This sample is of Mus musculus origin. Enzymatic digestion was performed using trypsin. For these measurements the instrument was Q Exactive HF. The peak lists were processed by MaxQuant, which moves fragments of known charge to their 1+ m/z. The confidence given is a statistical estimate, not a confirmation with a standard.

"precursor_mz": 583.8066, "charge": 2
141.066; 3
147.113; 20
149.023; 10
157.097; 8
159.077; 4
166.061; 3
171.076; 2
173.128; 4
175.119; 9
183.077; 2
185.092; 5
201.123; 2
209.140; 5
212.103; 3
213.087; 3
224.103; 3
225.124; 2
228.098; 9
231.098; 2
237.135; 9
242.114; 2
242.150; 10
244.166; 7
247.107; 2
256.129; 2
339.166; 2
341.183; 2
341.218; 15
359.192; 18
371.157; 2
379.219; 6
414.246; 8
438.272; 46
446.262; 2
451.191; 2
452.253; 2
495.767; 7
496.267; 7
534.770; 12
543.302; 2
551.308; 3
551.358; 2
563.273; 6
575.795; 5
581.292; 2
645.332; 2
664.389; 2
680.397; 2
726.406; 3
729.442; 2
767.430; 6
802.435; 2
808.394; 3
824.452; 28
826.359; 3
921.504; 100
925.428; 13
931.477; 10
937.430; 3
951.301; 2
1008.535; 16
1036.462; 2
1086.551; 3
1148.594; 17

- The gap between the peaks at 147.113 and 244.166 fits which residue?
  The gap equals 97.053 and corresponds to proline (P), which has a residue mass of 97.053.

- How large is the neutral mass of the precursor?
  Subtract 1.00728 from the m/z and multiply the result by 2: 1165.599 Da.

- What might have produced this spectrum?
  GTSPGSELPPPK, 0.99

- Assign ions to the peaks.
  y1 147.113
y2 244.166
y3 341.218
y4 438.272
y5 551.358
y6 680.397
y7 767.430
y8 824.452
y9 921.504
y10 1008.535
b2 159.077
y9-H2O++ 452.253
y10-H2O++ 495.767
b2-H2O 141.066
b3-H2O 228.098
internal SP-CO 157.097
internal SP 185.092
internal SPG-H2O 224.103
internal SPG 242.114
internal PGSE 371.157
internal PGSELP 581.292
y10-H2O++ isotope 496.267

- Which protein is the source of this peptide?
  Protein PRRC2A (Prrc2a, Q7TSC1), residues 376 to 387.